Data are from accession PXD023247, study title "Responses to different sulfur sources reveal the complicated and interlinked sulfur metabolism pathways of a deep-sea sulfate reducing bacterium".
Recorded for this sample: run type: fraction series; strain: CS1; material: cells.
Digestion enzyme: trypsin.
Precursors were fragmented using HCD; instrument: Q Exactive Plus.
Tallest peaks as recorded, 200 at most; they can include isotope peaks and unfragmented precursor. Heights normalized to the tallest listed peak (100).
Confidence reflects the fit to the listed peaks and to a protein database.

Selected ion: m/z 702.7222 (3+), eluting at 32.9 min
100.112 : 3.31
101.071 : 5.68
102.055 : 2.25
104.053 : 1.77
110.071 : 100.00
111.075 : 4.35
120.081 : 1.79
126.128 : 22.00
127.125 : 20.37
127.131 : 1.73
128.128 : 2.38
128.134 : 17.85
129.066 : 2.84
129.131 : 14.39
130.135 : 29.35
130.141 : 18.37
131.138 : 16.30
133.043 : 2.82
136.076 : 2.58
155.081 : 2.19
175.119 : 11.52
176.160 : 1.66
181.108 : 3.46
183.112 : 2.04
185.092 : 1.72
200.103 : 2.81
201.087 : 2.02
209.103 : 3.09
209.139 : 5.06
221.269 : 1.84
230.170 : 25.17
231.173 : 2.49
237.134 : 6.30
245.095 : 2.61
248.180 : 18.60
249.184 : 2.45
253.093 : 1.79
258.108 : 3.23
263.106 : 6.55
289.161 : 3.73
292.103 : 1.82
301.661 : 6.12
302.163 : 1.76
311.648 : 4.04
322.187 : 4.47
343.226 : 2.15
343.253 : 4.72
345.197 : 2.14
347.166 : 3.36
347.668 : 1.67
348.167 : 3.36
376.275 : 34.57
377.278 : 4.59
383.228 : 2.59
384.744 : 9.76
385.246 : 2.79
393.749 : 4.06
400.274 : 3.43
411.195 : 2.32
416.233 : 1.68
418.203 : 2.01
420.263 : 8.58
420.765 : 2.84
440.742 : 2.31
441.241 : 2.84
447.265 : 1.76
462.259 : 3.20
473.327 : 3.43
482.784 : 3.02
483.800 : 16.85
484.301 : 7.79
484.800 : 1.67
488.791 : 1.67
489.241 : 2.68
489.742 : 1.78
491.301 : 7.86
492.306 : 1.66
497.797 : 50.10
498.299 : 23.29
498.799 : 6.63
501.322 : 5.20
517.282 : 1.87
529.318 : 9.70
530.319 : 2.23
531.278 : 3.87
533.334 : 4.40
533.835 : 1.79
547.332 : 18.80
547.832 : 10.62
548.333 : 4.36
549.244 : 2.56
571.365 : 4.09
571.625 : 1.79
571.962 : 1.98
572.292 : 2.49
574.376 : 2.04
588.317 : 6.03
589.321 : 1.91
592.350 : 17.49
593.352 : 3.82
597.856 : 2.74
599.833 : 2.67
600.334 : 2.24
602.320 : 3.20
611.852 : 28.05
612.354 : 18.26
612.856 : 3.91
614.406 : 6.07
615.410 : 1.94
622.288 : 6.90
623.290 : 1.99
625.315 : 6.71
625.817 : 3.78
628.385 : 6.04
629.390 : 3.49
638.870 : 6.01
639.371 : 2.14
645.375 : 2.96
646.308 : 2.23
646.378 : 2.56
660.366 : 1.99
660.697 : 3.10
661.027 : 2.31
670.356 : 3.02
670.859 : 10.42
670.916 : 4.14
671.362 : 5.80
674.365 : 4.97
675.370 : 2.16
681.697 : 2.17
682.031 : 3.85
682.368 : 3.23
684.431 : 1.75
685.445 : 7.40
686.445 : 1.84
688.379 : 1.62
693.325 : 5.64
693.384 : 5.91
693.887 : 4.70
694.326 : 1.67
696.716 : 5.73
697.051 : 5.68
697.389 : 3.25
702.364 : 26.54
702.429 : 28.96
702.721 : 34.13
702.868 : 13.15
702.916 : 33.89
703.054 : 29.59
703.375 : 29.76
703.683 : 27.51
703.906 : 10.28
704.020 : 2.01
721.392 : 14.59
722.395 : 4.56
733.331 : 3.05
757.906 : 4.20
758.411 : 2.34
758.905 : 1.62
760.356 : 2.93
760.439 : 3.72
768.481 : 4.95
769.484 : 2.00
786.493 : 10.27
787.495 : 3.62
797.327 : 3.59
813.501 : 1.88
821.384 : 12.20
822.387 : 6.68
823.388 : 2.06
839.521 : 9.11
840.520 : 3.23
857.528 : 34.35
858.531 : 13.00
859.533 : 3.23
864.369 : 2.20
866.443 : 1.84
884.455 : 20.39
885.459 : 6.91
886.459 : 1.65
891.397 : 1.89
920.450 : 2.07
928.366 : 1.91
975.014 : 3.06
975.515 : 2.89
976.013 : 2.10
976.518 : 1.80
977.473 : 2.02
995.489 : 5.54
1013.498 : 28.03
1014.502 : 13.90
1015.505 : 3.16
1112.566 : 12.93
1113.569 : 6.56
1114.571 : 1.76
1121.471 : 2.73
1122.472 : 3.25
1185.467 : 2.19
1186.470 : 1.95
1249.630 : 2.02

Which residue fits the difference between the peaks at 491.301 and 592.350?
A difference of 101.049 is observed; it matches threonine (T), residue mass 101.048.

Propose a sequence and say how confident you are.
[+229.1629]-GITIATAHVEYETDK[+229.1629]
Probability: 98%

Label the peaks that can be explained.
102.055 Imm-E | 110.071 Imm-H | 111.075 Imm-H iso1 | 126.128 reporter | 127.125 reporter | 127.131 reporter | 128.128 reporter | 128.134 reporter | 129.131 reporter | 130.135 reporter | 130.141 reporter | 131.138 reporter | 136.076 Imm-Y | 181.108 int(AH-CO) | 209.103 int(AH) | 209.139 int(HV-CO) | 230.170 whole tag | 231.173 whole tag iso1 | 237.134 int(HV) | 376.275 y1 | 377.278 y1 iso1 | 400.274 b2 | 473.327 a3 | 488.791 b8-H2O^2 | 491.301 y2 | 492.306 y2 iso1 | 497.797 b8^2 | 498.299 b8^2 iso1 | 498.799 b8^2 iso2 | 501.322 b3 | 547.332 b9^2 | 547.832 b9^2 iso1 | 548.333 b9^2 iso2 | 592.350 y3 | 593.352 y3 iso1 | 611.852 b10^2 | 612.354 b10^2 iso1 | 612.856 b10^2 iso2 | 614.406 b4 | 615.410 b4 iso1 | 625.315 y8^2 | 625.817 y8^2 iso1 | 685.445 b5 | 686.445 b5 iso1 | 693.384 b11^2 | 693.887 b11^2 iso1 | 696.716 prec-H2O^3 | 697.051 prec-H2O^3 iso1 | 697.389 prec-H2O^3 iso2 | 702.721 prec^3 | 703.054 prec^3 iso1 | 721.392 y4 | 722.395 y4 iso1 | 757.906 b12^2 | 758.411 b12^2 iso1 | 768.481 b6-H2O | 769.484 b6-H2O iso1 | 786.493 b6 | 787.495 b6 iso1 | 839.521 b7-H2O | 840.520 b7-H2O iso1 | 857.528 b7 | 858.531 b7 iso1 | 859.533 b7 iso2 | 866.443 y5-H2O | 884.455 y5 | 885.459 y5 iso1 | 886.459 y5 iso2 | 995.489 y6-H2O | 1013.498 y6 | 1014.502 y6 iso1 | 1015.505 y6 iso2 | 1112.566 y7 | 1113.569 y7 iso1 | 1114.571 y7 iso2 | 1249.630 y8